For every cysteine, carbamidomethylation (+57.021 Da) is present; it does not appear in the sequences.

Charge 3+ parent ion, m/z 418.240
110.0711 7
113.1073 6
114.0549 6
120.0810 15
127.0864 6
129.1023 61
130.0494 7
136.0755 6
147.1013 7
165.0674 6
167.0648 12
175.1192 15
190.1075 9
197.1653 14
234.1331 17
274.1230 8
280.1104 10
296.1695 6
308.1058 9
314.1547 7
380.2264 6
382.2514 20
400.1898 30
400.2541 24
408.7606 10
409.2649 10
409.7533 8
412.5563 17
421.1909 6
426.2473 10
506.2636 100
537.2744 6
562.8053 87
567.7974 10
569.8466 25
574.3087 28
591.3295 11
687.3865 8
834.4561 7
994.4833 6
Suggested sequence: KICFIPRYR - very high
Modifications: only the fixed ones | Calculated monoisotopic mass: 1251.6910 Da | Share of listed intensity explained: 53% | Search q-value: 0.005 | Organism: Homo sapiens | Observed mass: 1251.698 Da | Order taken from the database: F4-I5, P6-Y8
Labelled peaks: y7++ = 506.2636; y8++ = 562.8053; y4-NH3 = 574.3087; p-NH3+++ = 412.5563; immonium F = 120.0810; y1 = 175.1192; y4 = 591.3295; y6++ = 426.2473; int. CF-CO = 280.1104; int. CF = 308.1058; y5-NH3 = 687.3865; int. IC = 274.1230; y6-NH3 = 834.4561; y4++ = 296.1695; int. ICF = 421.1909; immonium Y = 136.0755; y7-NH3 = 994.4833

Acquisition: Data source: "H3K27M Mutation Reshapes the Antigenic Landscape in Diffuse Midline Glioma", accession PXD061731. Sample: Homo sapiens. Cell pellets lysed in CHAPS buffer; HLA-I complexes immunoprecipitated with W6/32 on magnetic protein A beads; acid elution, C18 cleanup, stepwise acetonitrile fractions pooled into three pools; nanoLC C18 90-min gradient, Orbitrap Exploris 480 DDA, HCD. Recorded for this sample: strain: BT245; material: cells; genotype: H3K27M knockout (mutant H3F3A allele disrupted); health: diffuse midline glioma, H3K27-altered; treatment: untreated; medium: tumour stem medium; extract: HLA class I immunoprecipitation (W6/32). The peptides were not produced by a protease digestion step. The spectra come from Orbitrap Exploris 480, and fragmentation was by HCD.